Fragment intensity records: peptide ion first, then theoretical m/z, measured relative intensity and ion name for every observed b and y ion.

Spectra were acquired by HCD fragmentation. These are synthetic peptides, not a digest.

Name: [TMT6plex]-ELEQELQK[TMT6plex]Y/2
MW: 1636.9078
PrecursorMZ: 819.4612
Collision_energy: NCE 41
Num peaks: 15
359.213 100 b1
472.297 44 b2
539.339 36 y2
601.339 71 b3
667.398 22 y3
728.924 5 b8++
729.398 50 b4
780.482 21 y4
858.441 77 b5
909.524 10 y5
971.525 27 b6
1037.583 8 y6
1099.583 16 b7
1166.625 6 y7
1279.710 7 y8

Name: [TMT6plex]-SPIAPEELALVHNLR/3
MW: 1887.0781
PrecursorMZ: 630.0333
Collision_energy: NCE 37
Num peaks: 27
175.119 8 y1
270.156 10 y4++
288.203 3 y2
317.202 13 b1
319.690 6 y5++
376.232 4 y6++
402.246 11 y3
411.751 4 y7++
414.255 1 b2
468.293 2 y8++
527.339 29 b3
539.305 35 y4
598.376 100 b4
638.373 35 y5
645.862 5 y11++
751.457 34 y6
786.449 1 y14++
822.494 40 y7
824.472 19 b6
935.578 16 y8
953.514 37 b7
1064.621 11 y9
1066.598 5 b8
1137.635 6 b9
1193.664 5 y10
1250.719 2 b10
1290.716 6 y11

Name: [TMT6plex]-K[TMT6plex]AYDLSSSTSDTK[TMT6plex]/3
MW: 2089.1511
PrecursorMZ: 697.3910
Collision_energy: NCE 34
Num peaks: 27
294.218 3 b1++
329.736 5 b2++
376.276 12 y1
411.268 7 b3++
468.781 100 b4++
477.323 37 y2
525.323 18 b5++
568.839 24 b6++
587.428 3 b1
592.350 12 y3
612.355 13 b7++
655.871 10 b8++
658.465 2 b2
679.382 20 y4
706.395 5 b9++
749.911 2 b10++
780.430 11 y5
807.425 11 b11++
821.529 1 b3
857.949 1 b12++
867.462 8 y6
936.555 6 b4
954.494 6 y7
1041.526 6 y8
1049.640 2 b5
1136.672 2 b6
1154.610 5 y9

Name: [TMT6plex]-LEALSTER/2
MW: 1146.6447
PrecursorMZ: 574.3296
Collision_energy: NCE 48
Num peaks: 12
175.119 100 y1
304.162 10 y2
343.254 35 b1
405.209 6 y3
472.297 80 b2
492.241 6 y4
543.334 63 b3
605.325 3 y5
656.418 16 b4
676.362 9 y6
743.450 6 b5
805.405 3 y7

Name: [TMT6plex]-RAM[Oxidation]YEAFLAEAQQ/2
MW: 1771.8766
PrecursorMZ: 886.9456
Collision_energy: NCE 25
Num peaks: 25
147.076 19 y1
275.135 19 y2
346.172 15 y3
386.271 3 b1
475.215 7 y4
546.252 7 y5
557.781 6 b7++
604.344 2 b3
614.323 14 b8++
649.842 22 b9++
659.336 5 y6
714.363 68 b10++
749.882 55 b11++
767.407 2 b4
806.404 4 y7
813.911 100 b12++
877.441 2 y8
896.450 7 b5
967.487 5 b6
1114.555 8 b7
1227.639 12 b8
1298.677 11 b9
1427.719 11 b10
1498.756 12 b11
1626.815 4 b12

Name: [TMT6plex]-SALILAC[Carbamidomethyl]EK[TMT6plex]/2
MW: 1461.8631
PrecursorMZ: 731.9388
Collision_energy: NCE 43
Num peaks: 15
317.202 52 b1
376.276 35 y1
388.239 100 b2
501.323 98 b3
505.318 11 y2
614.407 45 b4
665.349 15 y3
727.492 17 b5
736.386 16 y4
798.529 7 b6
849.470 11 y5
958.559 1 b7
962.554 4 y6
1075.638 1 y7
1146.675 1 y8

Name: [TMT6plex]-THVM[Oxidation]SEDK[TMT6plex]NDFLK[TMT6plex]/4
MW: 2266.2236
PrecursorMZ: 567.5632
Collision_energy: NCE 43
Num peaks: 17
234.642 23 b2++
284.176 14 b3++
331.218 31 b1
357.694 9 b4++
376.231 2 y4++
376.276 48 y1
401.210 1 b5++
468.277 100 b2
489.360 28 y2
567.345 14 b3
611.882 9 y6++
636.428 18 y3
669.395 5 y7++
733.916 3 y8++
751.455 4 y4
777.432 7 y9++
865.498 3 y5

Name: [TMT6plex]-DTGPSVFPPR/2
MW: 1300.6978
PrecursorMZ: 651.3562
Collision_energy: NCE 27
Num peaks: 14
175.119 24 y1
272.172 7 y2
345.197 87 b1
369.224 62 y3
446.245 34 b2
503.266 29 b3
516.293 21 y4
615.361 7 y5
687.351 16 b5
786.419 55 b6
799.446 20 y7
856.468 28 y8
933.488 100 b7
957.515 44 y9

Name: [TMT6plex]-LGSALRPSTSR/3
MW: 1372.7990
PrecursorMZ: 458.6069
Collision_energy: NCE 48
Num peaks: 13
175.119 65 y1
262.151 10 y2
274.145 4 y5++
343.254 25 b1
363.199 9 y3
400.276 38 b2
414.269 10 b6++
450.231 30 y4
487.308 100 b3
516.283 4 y10++
547.283 86 y5
558.345 70 b4
671.429 9 b5